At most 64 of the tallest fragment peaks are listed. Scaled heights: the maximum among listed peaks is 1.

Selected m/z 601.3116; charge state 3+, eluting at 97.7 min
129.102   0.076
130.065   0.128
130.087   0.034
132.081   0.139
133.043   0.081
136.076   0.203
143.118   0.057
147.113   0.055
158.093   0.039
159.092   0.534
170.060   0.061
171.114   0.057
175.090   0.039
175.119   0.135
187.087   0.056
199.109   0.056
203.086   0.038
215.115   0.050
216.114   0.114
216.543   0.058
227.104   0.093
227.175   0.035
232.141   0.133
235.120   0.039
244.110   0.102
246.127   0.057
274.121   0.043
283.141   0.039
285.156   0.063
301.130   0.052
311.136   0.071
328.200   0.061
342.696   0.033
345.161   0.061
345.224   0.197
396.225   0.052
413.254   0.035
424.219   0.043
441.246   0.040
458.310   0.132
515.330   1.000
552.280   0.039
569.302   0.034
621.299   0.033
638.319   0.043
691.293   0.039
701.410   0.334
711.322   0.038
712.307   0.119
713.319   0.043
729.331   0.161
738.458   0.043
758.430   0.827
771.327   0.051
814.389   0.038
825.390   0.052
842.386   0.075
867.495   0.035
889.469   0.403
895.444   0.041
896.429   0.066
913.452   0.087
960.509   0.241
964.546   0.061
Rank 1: LGNGVQC[Carbamidomethyl]LAMGWGLLGR (confidence 99%)
Mods: carbamidomethylation on C7 | Mass error: +0.1 ppm | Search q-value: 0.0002 | Taxon: Homo sapiens | Precursor neutral mass: 1800.913 Da
Annotated peaks:
133.04  immonium C(cam)
143.12  a2+
158.09  y1-NH3+
159.09  immonium W
171.11  b2+
175.09  AM-CO internal
175.12  y1+
203.09  AM internal
215.12  y2-NH3+
216.11  GW-CO internal
227.18  LL internal
232.14  y2+
244.11  GW internal
246.13  C[Carbamidomethyl]L-CO internal
274.12  C[Carbamidomethyl]L internal
285.16  b3+
301.13  GWG internal
328.20  y3-NH3+
342.70  y6-NH3++
345.16  C[Carbamidomethyl]LA internal
345.22  y3+
413.25  a5+
424.22  b5-NH3+
441.25  b5+
458.31  y4+
515.33  y5+
552.28  b6-NH3+
569.30  b6+
701.41  y6+
711.32  b7-H2O+
712.31  b7-NH3+
729.33  b7+
758.43  y7+
825.39  b8-NH3+
889.47  y8+
895.44  b9-H2O+
896.43  b9-NH3+
913.45  b9+
960.51  y9+

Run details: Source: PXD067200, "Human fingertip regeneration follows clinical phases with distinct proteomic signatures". Sample origin: Homo sapiens. The sample: material: wound fluid; clinical group: fingertip amputation wound; treatment: silicone finger cap. The protease used was trypsin. Measurements were performed with Q Exactive HF as the instrument.